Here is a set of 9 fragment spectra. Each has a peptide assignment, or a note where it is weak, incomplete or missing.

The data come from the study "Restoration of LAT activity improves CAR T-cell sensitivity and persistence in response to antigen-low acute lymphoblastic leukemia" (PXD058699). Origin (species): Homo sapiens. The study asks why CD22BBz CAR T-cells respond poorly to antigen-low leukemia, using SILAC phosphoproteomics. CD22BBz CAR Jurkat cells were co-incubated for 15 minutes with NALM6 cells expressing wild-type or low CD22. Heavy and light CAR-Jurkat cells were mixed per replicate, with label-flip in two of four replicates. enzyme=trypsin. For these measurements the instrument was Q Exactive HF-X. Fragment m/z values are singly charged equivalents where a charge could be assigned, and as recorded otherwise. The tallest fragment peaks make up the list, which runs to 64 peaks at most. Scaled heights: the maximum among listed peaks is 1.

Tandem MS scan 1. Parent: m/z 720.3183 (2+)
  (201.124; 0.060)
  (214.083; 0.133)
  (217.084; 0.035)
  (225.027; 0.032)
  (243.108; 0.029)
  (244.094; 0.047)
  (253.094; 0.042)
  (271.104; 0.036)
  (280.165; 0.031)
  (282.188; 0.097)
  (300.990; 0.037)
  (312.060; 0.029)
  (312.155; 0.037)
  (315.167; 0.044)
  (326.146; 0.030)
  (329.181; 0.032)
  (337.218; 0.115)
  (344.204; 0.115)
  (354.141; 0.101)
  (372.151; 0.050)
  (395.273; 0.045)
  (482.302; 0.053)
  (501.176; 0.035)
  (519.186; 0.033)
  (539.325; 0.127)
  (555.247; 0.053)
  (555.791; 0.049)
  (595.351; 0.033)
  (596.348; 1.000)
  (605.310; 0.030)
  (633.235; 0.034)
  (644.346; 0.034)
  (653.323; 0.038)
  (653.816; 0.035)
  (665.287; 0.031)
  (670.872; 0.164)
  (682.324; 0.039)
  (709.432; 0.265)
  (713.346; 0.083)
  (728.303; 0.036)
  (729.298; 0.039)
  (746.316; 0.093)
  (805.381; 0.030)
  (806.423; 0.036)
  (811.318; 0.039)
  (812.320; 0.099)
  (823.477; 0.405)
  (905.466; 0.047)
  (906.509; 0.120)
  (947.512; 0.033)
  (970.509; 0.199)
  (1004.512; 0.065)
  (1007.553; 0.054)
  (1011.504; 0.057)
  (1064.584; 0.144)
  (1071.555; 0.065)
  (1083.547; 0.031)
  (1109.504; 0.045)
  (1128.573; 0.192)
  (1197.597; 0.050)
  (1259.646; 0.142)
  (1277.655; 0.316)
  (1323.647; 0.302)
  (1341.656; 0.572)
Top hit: S(ph)GSGTM(ox)NLGGSLTR(+6)
How sure: 55%
Not ruled out: SGS(ph)GTM(ox)NLGGSLTR(+6) (45%)
Too few site-determining ions to place the modification firmly.
What each peak is, taking the likeliest candidate:
282.188  y2
395.273  y3
482.302  y4
539.325  y5
596.348  y6
709.432  y7
823.477  y8
970.509  y9
1071.555  y10
1128.573  y11
225.027  b2
312.060  b3
906.509  y9-CH4SO
1007.553  y10-CH4SO
1064.584  y11-CH4SO
555.791  y11-H2O++
1197.597  y12-H2O
214.083  b3-H3PO4
271.104  b4-H3PO4
372.151  b5-H3PO4
519.186  b6-H3PO4
633.235  b7-H3PO4
746.316  b8-H3PO4
201.124  int SL
315.167  int LGGS

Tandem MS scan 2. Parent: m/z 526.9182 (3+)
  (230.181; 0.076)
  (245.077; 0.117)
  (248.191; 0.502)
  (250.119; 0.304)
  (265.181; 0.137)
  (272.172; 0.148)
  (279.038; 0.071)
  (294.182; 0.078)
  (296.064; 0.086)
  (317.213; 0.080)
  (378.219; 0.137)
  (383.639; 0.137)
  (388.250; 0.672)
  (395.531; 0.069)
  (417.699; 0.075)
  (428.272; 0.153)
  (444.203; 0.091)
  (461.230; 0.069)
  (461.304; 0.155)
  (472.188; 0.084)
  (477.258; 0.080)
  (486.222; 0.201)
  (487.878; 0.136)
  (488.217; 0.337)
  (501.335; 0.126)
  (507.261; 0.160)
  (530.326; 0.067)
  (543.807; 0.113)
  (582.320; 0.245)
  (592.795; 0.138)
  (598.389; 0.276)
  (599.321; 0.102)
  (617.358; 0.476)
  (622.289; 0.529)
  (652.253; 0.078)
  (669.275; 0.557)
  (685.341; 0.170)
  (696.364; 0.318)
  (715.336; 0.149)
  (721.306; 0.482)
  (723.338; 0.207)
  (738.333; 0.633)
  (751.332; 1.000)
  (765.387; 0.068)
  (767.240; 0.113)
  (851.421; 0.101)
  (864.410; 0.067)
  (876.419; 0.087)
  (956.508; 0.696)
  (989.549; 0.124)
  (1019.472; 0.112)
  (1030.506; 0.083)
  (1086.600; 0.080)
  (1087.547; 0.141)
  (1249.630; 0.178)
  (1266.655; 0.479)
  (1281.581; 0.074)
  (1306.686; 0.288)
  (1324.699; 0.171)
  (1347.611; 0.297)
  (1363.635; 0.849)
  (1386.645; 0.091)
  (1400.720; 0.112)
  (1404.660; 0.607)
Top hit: R(+6)SQEDEISS(ph)PVNK(+4)
How sure: 80%
Not ruled out: R(+6)SQEDEIS(ph)SPVNK(+4) (20%)
Too few site-determining ions to place the modification firmly.
What each peak is, taking the likeliest candidate:
265.181  y2
461.304  y4
715.336  y6
378.219  b3
507.261  b4
622.289  b5
751.332  b6
864.410  b7
530.326  y5-H3PO4
617.358  y6-H3PO4
723.338  a6

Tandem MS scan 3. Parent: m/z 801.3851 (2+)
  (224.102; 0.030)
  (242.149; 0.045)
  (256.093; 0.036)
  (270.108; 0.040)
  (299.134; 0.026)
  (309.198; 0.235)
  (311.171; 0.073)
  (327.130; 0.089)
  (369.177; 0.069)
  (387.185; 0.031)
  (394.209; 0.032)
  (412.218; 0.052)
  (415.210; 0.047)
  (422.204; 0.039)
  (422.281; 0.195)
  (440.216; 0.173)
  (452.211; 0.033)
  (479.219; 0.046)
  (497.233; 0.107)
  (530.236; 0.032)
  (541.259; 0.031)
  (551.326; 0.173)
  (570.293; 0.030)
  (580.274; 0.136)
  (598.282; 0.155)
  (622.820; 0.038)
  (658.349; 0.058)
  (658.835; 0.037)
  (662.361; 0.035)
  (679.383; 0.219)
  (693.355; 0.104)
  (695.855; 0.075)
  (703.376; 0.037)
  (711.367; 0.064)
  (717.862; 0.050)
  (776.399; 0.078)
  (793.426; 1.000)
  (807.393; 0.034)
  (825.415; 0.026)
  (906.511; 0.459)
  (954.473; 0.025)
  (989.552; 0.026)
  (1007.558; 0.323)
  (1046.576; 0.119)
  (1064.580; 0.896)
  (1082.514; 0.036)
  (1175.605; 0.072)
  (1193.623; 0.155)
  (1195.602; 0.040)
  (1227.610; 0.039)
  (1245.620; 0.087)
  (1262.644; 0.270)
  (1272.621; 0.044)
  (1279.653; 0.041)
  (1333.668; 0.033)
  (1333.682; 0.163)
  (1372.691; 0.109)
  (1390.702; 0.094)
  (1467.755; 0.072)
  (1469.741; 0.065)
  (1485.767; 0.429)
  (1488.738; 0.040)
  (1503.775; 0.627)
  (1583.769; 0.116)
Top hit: LGAS(ph)EGTINQEIQR(+6)
How sure: 99%
Not ruled out: nothing close
What each peak is:
309.198  y2
422.281  y3
551.326  y4
679.383  y5
793.426  y6
906.511  y7
1007.558  y8
1064.580  y9
1193.623  y10
242.149  b3
662.361  y5-NH3
776.399  y6-NH3
989.552  y8-H2O
1046.576  y9-H2O
1175.605  y10-H2O
1262.644  y11-H3PO4
1333.682  y12-H3PO4
1390.702  y13-H3PO4
695.855  y13-H3PO4++
311.171  b4-H3PO4
440.216  b5-H3PO4
497.233  b6-H3PO4
598.282  b7-H3PO4
711.367  b8-H3PO4
825.415  b9-H3PO4
1082.514  b11-H3PO4
1195.602  b12-H3PO4

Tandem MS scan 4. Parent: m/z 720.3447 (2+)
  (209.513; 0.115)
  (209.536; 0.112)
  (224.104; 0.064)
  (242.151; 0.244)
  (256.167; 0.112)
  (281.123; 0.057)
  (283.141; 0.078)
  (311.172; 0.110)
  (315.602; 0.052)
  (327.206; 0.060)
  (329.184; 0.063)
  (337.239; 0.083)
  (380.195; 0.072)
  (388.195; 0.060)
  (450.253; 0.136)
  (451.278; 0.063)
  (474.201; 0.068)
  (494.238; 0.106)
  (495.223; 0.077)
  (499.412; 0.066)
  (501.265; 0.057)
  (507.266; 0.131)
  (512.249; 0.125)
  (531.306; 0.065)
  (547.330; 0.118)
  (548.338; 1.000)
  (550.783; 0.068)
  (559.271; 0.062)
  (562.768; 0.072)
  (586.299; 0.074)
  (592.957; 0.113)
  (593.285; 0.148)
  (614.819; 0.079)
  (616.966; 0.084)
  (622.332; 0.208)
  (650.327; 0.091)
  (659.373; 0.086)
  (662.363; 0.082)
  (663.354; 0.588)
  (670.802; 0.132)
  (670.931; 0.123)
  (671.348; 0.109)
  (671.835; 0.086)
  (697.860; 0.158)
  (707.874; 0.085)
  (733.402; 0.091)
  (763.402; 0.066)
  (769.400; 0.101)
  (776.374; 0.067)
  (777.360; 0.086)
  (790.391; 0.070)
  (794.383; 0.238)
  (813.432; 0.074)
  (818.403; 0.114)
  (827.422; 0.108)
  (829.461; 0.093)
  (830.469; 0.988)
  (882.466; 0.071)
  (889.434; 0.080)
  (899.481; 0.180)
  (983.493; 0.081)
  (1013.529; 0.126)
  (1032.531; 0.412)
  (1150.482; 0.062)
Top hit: LGASNS(ph)PGQPNSVK(+4)
How sure: 99%
Not ruled out: nothing close
What each peak is:
337.239  y3
451.278  y4
548.338  y5
733.402  y7
830.469  y8
242.151  b3
329.184  b4
531.306  y5-NH3
659.373  y6-NH3
813.432  y8-NH3
899.481  y9-H3PO4
450.253  y9-H3PO4++
1013.529  y10-H3PO4
507.266  y10-H3PO4++
550.783  y11-H3PO4++
586.299  y12-H3PO4++
614.819  y13-H3PO4++
311.172  b4-H2O
512.249  b6-H3PO4
794.383  b9-H3PO4
671.348  precursor-H3PO4++
283.141  int PGQ
380.195  int PGQP
494.238  int PGQPN

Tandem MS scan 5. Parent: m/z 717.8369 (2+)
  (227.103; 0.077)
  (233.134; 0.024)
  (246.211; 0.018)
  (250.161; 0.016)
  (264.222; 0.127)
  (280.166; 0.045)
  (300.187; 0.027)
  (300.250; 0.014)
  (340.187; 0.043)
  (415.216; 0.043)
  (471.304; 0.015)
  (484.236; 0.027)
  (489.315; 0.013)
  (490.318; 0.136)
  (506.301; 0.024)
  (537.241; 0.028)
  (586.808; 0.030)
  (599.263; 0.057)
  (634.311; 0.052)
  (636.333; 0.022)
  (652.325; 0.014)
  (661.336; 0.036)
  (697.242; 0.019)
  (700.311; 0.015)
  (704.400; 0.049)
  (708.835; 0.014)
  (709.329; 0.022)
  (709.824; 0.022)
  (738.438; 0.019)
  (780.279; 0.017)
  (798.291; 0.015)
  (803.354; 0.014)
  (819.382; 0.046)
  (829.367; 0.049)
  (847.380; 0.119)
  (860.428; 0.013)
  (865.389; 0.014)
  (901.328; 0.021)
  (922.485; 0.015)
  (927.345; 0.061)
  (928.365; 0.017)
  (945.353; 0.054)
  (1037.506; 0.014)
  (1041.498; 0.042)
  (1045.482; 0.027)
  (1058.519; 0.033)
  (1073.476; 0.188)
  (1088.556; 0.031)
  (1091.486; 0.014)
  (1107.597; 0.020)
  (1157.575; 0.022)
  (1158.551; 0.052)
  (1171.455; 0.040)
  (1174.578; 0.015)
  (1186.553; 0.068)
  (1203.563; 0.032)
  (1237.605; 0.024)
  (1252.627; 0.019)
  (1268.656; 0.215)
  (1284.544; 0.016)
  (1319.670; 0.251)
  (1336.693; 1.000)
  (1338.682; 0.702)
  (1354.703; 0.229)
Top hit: R(+6)HDS(ph)DTFPELK(+4)
How sure: 99%
Not ruled out: nothing close
What each peak is:
264.222  y2
490.318  y4
738.438  y6
300.187  b2
415.216  b3
697.242  b5
798.291  b6
945.353  b7
1171.455  b9
1284.544  b10
246.211  y2-H2O
922.485  y8-H3PO4
1037.506  y9-H3PO4
1174.578  y10-H3PO4
484.236  b4-H3PO4
599.263  b5-H3PO4
700.311  b6-H3PO4
780.279  b6-H2O
847.380  b7-H3PO4
927.345  b7-H2O
1073.476  b9-H3PO4
537.241  b9-H3PO4++
1186.553  b10-H3PO4
708.835  precursor-H2O++
709.329  precursor-NH3++
340.187  int PEL
709.824  precursor-NH3++ 13C

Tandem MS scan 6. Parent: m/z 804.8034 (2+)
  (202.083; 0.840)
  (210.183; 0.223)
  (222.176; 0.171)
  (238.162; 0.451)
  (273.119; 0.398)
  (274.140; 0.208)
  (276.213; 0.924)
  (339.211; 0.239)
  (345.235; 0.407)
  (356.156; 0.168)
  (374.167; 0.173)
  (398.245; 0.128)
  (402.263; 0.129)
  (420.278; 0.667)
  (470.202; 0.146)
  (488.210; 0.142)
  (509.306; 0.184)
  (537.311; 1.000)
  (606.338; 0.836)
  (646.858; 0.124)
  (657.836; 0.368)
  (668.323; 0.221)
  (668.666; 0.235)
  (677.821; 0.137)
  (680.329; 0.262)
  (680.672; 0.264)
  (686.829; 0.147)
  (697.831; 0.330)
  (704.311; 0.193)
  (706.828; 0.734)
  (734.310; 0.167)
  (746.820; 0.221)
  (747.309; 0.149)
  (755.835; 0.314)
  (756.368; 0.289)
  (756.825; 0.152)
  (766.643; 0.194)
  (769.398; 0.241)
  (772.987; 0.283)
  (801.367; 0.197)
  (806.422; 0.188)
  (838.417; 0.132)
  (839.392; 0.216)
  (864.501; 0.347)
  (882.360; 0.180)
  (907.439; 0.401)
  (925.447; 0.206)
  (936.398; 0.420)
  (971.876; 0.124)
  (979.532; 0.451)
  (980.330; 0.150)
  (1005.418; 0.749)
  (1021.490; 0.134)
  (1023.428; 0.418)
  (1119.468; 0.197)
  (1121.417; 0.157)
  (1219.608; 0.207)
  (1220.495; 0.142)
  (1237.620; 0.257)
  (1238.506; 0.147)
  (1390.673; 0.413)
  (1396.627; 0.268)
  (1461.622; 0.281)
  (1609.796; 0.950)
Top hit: SNATNSS(ph)YS(ph)PTTGR(+6)
How sure: 95%
Not ruled out: nothing close
What each peak is:
238.162  y2
339.211  y3
537.311  y5
704.311  y6
1121.417  y9
202.083  b2
273.119  b3
374.167  b4
488.210  b5
606.338  y6-H3PO4
769.398  y7-H3PO4
936.398  y8-H3PO4
1023.428  y9-H3PO4
1238.506  y11-H3PO4
356.156  b4-H2O
470.202  b5-H2O

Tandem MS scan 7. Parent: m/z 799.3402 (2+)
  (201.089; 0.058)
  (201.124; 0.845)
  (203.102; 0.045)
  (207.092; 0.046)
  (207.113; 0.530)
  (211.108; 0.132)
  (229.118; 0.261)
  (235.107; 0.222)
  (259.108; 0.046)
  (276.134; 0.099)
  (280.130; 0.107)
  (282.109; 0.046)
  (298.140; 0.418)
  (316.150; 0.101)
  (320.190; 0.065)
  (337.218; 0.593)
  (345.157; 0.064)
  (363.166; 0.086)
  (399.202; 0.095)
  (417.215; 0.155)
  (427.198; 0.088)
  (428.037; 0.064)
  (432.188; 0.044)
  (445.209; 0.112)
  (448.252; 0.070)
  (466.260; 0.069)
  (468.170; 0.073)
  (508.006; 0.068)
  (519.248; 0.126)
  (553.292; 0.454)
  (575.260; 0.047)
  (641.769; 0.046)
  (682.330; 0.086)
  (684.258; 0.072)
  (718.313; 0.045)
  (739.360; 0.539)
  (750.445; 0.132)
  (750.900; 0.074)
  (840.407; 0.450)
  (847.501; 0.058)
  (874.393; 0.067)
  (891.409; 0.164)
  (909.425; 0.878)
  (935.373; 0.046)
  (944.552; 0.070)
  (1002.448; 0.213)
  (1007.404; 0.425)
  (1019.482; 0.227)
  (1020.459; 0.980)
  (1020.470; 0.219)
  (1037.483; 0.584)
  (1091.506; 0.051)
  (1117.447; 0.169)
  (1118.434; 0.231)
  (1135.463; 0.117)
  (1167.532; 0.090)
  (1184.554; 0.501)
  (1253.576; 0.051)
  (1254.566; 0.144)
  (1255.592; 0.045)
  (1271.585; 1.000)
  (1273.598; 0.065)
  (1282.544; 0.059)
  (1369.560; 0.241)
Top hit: EVSFQS(ph)TGESEWK(+4)
How sure: 95%
Not ruled out: nothing close
What each peak is:
337.218  y2
466.260  y3
553.292  y4
682.330  y5
739.360  y6
840.407  y7
1007.404  y8
1135.463  y9
641.769  y10++
1369.560  y11
229.118  b2
316.150  b3
320.190  y2-NH3
448.252  y3-H2O
909.425  y8-H3PO4
1037.483  y9-H3PO4
1117.447  y9-H2O
1118.434  y9-NH3
519.248  y9-H3PO4++
1184.554  y10-H3PO4
1271.585  y11-H3PO4
211.108  b2-H2O
298.140  b3-H2O
445.209  b4-H2O
201.124  a2
207.113  int SF-CO
235.107  int SF
276.134  int FQ
345.157  int SFQ-H2O
363.166  int SFQ

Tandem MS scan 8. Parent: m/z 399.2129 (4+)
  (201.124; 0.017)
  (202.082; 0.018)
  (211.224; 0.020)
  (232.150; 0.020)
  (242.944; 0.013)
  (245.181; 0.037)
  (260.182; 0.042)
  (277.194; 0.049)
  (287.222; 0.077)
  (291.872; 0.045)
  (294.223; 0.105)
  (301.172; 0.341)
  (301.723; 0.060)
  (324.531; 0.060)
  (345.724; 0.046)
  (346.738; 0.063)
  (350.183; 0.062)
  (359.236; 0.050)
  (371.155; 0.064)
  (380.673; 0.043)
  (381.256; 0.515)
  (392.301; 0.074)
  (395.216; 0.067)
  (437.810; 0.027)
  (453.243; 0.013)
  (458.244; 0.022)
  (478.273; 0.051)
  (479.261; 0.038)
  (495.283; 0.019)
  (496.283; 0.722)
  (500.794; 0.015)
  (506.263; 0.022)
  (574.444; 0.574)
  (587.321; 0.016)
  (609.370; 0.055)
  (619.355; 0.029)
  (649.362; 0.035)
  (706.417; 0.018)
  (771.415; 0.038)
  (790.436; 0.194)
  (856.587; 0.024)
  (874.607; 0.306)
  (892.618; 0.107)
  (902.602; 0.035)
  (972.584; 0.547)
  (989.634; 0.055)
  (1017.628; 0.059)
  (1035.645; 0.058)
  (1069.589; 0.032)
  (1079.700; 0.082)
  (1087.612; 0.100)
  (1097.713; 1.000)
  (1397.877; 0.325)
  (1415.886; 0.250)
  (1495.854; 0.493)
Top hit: S(ph)R(+6)S(ph)PR(+6)K(+4)PIDSLR(+6)
How sure: 99%
Not ruled out: nothing close
What each peak is:
294.223  y2
381.256  y3
496.283  y4
609.370  y5
706.417  y6
1097.713  y9
277.194  y2-NH3
478.273  y4-H2O
479.261  y4-NH3
1079.700  y9-H2O
232.150  b2-H3PO4
790.436  b6-H3PO4
500.794  b8-H3PO4++
392.301  int PR(+6)K(+4)

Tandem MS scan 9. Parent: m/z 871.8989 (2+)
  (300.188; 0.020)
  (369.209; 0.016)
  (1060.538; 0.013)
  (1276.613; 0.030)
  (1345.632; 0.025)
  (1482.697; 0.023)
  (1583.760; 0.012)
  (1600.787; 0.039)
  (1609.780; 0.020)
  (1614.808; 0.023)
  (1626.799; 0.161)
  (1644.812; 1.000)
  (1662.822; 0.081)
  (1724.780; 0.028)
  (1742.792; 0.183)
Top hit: R(+6)HS(ph)SETFSSTPSATR(+6)
How sure: 90%
Not ruled out: nothing close
What each peak is:
1060.538  y10
1276.613  y12
300.188  b2
1345.632  y13-H3PO4
1482.697  y14-H3PO4
369.209  b3-H3PO4
1742.792  precursor